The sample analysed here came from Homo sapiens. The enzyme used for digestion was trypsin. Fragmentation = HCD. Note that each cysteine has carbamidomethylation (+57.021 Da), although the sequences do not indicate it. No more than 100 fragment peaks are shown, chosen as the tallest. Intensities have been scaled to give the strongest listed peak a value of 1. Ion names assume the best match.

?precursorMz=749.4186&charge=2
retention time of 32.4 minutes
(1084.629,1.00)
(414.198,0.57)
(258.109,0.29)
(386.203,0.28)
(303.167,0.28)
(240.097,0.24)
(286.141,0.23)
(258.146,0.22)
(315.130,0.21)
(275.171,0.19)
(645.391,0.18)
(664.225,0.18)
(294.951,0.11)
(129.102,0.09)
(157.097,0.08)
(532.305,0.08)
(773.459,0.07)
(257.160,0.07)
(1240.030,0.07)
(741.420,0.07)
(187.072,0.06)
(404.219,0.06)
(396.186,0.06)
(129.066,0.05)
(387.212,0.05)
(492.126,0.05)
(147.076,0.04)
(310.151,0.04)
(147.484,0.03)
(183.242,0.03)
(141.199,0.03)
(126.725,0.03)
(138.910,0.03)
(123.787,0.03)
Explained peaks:
* 275.171 = y2+ +QK
* 404.219 = y3+ +E
* 532.305 = y4+ +K
* 645.391 = y5+ +L
* 773.459 = y6+ +Q
* 1084.629 = y9+ +PTL
* 157.097 = b2+ +VG
* 286.141 = b3+ +E
* 414.198 = b4+ +Q
* 257.160 = y2-H2O+
* 386.203 = y3-H2O+
* 396.186 = b4-H2O+
* 129.102 = a2+
* 258.146 = a3+
* 187.072 = internal-GE
* 240.097 = internal-EQ-H2O
* 258.109 = internal-EQ
* 315.130 = internal-GEQ
Likeliest peptide: VGEQPTLQLKEQK
Assignment confidence: almost certain, 99%
Mods: none | Precursor mass error: +1.9 ppm | Intensity explained: 78% | Bond coverage: 8 of 12 | Organism: Homo sapiens